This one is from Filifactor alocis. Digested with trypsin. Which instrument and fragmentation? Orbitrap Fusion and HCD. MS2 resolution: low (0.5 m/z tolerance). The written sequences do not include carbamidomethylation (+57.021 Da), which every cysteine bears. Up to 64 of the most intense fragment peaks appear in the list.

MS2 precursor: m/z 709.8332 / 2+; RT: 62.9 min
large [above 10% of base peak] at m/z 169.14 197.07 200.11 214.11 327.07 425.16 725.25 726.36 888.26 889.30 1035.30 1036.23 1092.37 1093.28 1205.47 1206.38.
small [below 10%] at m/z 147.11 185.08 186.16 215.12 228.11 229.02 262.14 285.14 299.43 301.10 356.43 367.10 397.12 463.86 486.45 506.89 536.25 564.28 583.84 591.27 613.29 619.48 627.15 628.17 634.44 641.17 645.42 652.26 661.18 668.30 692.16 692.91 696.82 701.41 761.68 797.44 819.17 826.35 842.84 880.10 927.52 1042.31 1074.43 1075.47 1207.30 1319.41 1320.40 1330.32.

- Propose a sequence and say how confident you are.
  VNIGFYGNEYDK
Conf.: 99%

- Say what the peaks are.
  214.11 = b2 | 1092.37 = y9 | 1093.28 = y9 13C | 888.26 = y7 | 725.25 = y6 | 1035.30 = y8 | 1205.47 = y10 | 1206.38 = y10 13C | 197.07 = b2-NH3 | 889.30 = y7 13C | 726.36 = y6 13C | 1036.23 = y8 13C | 327.07 = b3 | 425.16 = y3 | 1319.41 = y11 | 668.30 = y5 | 186.16 = a2 | 262.14 = y2 | 147.11 = y1 | 1320.40 = y11 13C | 367.10 = b4-NH3 | 1075.47 = y9-NH3 | 1074.43 = y9-H2O | 536.25 = y4-H2O

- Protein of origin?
  DUF4153 domain-containing protein (HMPREF0389_01464, D6GTM6), residues 469 to 480.

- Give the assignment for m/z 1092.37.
  m/z 1092.37, ion y9, the last 9 residues (GFYGNEYDK), charge 1+.

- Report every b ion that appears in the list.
  b2 and b3.

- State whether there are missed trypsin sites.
  None.